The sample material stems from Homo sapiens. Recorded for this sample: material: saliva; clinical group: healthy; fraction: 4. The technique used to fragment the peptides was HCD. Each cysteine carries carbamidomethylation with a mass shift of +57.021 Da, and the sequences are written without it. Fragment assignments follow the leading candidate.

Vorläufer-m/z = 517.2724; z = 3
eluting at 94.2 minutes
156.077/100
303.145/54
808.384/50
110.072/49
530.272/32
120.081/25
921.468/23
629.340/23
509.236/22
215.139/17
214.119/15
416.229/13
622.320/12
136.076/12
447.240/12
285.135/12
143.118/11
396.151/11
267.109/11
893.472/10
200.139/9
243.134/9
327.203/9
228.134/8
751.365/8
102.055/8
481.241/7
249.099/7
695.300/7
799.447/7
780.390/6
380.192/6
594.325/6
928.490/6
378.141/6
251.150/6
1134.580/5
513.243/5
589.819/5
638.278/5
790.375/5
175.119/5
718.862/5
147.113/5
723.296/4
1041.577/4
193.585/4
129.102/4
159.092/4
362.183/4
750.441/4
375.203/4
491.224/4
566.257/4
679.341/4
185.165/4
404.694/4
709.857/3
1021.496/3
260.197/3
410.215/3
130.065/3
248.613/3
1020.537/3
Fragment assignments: 102.055 [imm E]; 110.072 [imm H]; 120.081 [imm F]; 156.077 [y(1)]; 200.139 [int NI-CO]; 214.119 [int VN]; 215.139 [a(2)]; 228.134 [int NI]; 243.134 [b(2)]; 249.099 [int EH-H2O]; 251.150 [int HL]; 267.109 [int EH]; 285.135 [y(2)-H2O]; 303.145 [y(2)]; 327.203 [int IVN]; 362.183 [int EHL-H2O]; 375.203 [int NIF]; 378.141 [int EEH-H2O]; 380.192 [int EHL]; 396.151 [int EEH]; 404.694 [b(7)^2]; 416.229 [y(3)]; 481.241 [a(4)]; 491.224 [b(4)-H2O]; 509.236 [b(4)]; 513.243 [y(4)-NH3]; 530.272 [y(4)]; 589.819 [y(10)^2]; 594.325 [a(5)]; 622.320 [b(5)]; 629.340 [y(5)]; 709.857 [y(12)-H2O^2]; 718.862 [y(12)^2]; 751.365 [b(6)]; 780.390 [a(7)]; 790.375 [b(7)-H2O]; 799.447 [y(7)]; 808.384 [b(7)]; 893.472 [a(8)]; 921.468 [b(8)]; 928.490 [y(8)]; 1020.537 [b(9)]; 1041.577 [y(9)]; 1134.580 [b(10)]
ID: LEEHLEGIVNIFH
Confidence: very strong, 99%
Molecular formula: C71H108N18O21; Calculated monoisotopic mass: 1548.7936 Da; Intensity explained: 86%; Protein match: Protein S100-A12 (S100A12, P80511); Protein positions: 4-16; Precursor neutral mass: 1548.795 Da